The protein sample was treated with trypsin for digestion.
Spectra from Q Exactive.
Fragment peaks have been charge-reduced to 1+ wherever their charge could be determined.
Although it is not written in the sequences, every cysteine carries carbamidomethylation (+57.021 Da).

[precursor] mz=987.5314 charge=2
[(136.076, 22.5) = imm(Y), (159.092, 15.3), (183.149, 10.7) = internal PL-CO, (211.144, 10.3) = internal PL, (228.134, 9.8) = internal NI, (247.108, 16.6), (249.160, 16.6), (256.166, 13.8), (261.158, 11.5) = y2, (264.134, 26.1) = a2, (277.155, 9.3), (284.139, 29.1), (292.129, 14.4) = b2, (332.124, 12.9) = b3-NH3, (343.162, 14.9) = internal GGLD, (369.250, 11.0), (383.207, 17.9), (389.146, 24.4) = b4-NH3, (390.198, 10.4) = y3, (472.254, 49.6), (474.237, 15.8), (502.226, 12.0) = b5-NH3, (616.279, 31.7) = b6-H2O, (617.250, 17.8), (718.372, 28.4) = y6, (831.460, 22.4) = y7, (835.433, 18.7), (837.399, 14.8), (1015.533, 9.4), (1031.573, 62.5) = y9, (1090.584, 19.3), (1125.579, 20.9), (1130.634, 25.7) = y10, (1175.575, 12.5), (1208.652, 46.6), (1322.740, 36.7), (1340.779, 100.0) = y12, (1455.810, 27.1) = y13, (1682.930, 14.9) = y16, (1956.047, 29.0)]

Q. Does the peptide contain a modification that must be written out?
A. No, there is none to report.

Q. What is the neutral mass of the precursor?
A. It is 1973.048 Da, since (m/z − 1.00728) × 2 gives that value.

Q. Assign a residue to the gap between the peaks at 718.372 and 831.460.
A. Subtraction gives 113.088, which matches the residue mass of leucine or isoleucine (L/I) (113.084).

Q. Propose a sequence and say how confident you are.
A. QYGGLDPLVSLLTNIENK (99%)

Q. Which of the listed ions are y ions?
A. y2, y3, y6, y7, y9, y10, y12, y13 and y16.

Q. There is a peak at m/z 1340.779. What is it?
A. It is y12 at m/z 1340.779: the last 12 residues (PLVSLLTNIENK), charge 1+.